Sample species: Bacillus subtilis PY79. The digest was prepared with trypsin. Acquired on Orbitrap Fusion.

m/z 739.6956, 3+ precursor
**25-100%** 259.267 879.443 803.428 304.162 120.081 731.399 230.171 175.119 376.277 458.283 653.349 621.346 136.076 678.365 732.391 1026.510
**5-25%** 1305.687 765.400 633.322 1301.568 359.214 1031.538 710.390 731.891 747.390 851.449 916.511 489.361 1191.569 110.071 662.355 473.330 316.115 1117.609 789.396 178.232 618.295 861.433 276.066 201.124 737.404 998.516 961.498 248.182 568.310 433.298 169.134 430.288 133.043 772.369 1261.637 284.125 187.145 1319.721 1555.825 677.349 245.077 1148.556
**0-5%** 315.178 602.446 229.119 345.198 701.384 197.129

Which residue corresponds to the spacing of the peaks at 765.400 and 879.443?
A difference of 114.043 is observed; it matches asparagine (N), residue mass 114.043.

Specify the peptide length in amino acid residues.
The peptide has 17 residues.

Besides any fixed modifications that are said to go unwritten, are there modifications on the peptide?
Yes, record a TMT 6/10/11-plex tag on the N-terminus and carbamidomethylation on C8.

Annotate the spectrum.
175.119 = y1 +R; 304.162 = y2 +E; 633.322 = y5 +TLD; 732.391 = y6 +V; 803.428 = y7 +A; 916.511 = y8 +I; 1031.538 = y9 +D; 1191.569 = y10 +C(+57.02); 359.214 = b1 +(+229.16)-E; 458.283 = b2 +V; 621.346 = b3 +Y; 678.365 = b4 +G; 765.400 = b5 +S; 879.443 = b6 +N; 1026.510 = b7 +F; 1301.568 = b9 +C(+57.02)D; 747.390 = b5-18; 861.433 = b6-18; 430.288 = a2; 737.404 = a5; 851.449 = a6; 998.516 = a7; 201.124 = int. VT; 229.119 = int. DI; 245.077 = int. DE; 276.066 = int. C(+57.02)D; 120.081 = imm F; 133.043 = imm C(cam); 136.076 = imm Y; 230.171 = tag ion

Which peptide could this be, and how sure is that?
(+229.16)-EVYGSNFC(+57.02)DIAVTLDER, probability 99%